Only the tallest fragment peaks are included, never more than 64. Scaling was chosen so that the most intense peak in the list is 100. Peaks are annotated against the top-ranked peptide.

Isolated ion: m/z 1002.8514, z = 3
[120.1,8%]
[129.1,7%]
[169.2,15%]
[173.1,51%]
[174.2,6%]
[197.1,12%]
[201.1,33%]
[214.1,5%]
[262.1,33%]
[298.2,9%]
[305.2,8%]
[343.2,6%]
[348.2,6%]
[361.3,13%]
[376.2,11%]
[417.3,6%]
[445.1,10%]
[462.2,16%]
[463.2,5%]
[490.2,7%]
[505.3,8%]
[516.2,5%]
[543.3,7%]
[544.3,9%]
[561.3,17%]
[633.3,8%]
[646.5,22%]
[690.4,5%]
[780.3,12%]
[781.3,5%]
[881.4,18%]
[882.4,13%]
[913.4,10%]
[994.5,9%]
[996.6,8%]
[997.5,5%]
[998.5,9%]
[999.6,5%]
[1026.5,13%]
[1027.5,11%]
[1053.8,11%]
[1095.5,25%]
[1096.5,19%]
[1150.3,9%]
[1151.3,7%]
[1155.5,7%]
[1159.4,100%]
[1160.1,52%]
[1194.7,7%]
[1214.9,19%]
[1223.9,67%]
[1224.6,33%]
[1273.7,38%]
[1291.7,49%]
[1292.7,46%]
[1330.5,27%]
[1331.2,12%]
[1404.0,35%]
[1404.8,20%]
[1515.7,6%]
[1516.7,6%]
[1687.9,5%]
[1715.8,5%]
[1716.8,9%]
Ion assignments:
305.2	y3
376.2	y4
505.3	y5
633.3	y6
780.3	y7
881.4	y8
994.5	y9
1095.5	y10
1194.7	y11
1291.7	y12
646.5	y12++
1404.8	y13
996.6	y19++
1159.4	y22++
1223.9	y23++
1330.5	y25++
1404.0	y26++
201.1	b2
348.2	b3
462.2	b4
561.3	b5
690.4	b6
1515.7	b14
1715.8	b16
129.1	y1-H2O
1716.8	y17-H2O
445.1	b4-NH3
543.3	b5-H2O
544.3	b5-NH3
173.1	a2
1687.9	a16
120.1	immonium F
463.2	b4 13C
781.3	y7 13C
882.4	y8 13C
1096.5	y10 13C
1292.7	y12 13C
1516.7	b14 13C
What it could be:
1. TVFNVEPDLTREGGSIPVTLTFQEATGK, firm
Molecular formula: C133H212N34O45 | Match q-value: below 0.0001 | Observed mass: 3005.532 Da | Residues whose order the peaks leave open: T1-V2, P7-L9, T10-G14, T26-K28

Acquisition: The material is from Xenopus laevis. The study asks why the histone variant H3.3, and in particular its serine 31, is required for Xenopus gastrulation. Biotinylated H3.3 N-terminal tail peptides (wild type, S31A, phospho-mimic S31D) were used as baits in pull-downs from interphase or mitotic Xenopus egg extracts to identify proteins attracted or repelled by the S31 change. Sample conditions: material: egg extract; extract: biotinylated H3.3 N-terminal tail peptide pull-down, streptavidin beads. Protein digestion was performed with trypsin. Fragmentation: HCD; instrument: Orbitrap Fusion. The fragment scans are low resolution (about ±0.5 m/z).